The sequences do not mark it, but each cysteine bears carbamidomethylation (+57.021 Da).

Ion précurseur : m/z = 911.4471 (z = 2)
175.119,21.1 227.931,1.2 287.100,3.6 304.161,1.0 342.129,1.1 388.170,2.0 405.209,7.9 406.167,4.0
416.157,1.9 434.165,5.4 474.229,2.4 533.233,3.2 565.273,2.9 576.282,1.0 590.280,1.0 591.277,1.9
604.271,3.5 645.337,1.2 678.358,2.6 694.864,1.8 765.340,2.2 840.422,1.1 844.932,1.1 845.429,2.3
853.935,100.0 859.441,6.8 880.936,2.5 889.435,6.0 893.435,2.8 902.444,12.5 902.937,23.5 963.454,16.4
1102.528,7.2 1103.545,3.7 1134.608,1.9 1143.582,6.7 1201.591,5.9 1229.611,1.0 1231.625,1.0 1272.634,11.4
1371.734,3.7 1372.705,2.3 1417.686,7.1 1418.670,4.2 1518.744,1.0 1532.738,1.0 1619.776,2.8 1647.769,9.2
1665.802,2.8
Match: DGGGFVAVRPFQGETER, high, 99%
Modifications: none
Molecular formula: C79H120N24O26
Error: -0.5 ppm
Matched intensity: 82%
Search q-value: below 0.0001
Protein match: Zinc-binding oxidoreductase (FRAAL1683, Q0RQ40)
Organism: Frankia alni
Neutral mass: 1820.880 Da
Residues whose order the peaks leave open: V8-R9, P10-F11, G13-E14
Fragment assignments: y1 (175.119), y2 (304.161), y3 (405.209), y5 (591.277), y8 (963.454), y11^2 (645.337), y12^2 (694.864), y16^2 (853.935), b4 (287.100), b5 (434.165), b6 (533.233), b7 (604.271), b9 (859.441), b11 (1103.545), b12 (1231.625), b14 (1417.686), b15 (1518.744), b16 (1647.769), y9-NH3 (1102.528), y10-NH3 (1201.591), y11-NH3 (1272.634), y16-H2O^2 (844.932), y16-NH3^2 (845.429), b5-H2O (416.157), a16 (1619.776), p-H2O^2 (902.444), p-NH3^2 (902.937)

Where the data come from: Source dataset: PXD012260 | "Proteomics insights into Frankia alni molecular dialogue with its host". Sample source (organism): Frankia alni ACN14a. Sample details: strain: ACN14a. Proteolysis: trypsin. The mass spectrometer was Q Exactive.